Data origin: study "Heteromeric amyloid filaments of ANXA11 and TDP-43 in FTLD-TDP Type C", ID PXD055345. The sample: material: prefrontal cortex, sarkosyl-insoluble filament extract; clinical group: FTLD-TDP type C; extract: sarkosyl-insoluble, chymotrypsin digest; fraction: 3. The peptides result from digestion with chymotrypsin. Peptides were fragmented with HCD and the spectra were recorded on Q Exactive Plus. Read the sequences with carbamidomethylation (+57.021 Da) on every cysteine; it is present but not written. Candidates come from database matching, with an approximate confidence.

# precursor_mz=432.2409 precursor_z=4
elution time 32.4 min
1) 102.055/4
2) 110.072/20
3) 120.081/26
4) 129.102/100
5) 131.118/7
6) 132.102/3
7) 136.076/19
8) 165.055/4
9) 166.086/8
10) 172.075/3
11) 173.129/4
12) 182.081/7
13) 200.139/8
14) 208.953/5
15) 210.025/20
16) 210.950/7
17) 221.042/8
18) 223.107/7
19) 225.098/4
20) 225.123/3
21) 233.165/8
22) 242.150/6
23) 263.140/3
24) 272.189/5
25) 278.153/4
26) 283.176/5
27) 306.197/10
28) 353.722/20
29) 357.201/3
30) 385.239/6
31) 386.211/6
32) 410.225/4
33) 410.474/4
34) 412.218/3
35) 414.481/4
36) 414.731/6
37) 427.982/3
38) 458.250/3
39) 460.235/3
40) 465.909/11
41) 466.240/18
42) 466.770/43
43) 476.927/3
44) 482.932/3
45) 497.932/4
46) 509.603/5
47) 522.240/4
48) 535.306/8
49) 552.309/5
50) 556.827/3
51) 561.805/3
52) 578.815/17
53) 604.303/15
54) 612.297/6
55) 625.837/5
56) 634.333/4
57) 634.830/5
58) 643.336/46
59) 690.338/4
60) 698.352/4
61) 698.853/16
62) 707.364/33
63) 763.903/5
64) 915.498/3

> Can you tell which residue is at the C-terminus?
Tyrosine, written Y.

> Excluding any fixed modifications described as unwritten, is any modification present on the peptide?
No, there is none to report.

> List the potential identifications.
AKIQESHPELRRVY, 99%

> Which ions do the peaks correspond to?
182.081,y1
353.722,y5²⁺
466.770,y7²⁺
357.201,y8³⁺
578.815,y9²⁺
386.211,y9³⁺
643.336,y10²⁺
707.364,y11²⁺
763.903,y12²⁺
509.603,y12³⁺
552.309,y13³⁺
414.481,y13⁴⁺
200.139,b2
263.140,y2-H2O
915.498,y7-NH3
634.333,y10-H2O²⁺
698.853,y11-NH3²⁺
427.982,prec-NH3⁴⁺
225.098,int SH
242.150,int IQ
102.055,imm. E
110.072,imm. H
136.076,imm. Y
414.731,y13⁴⁺+i
634.830,y10-H2O²⁺+i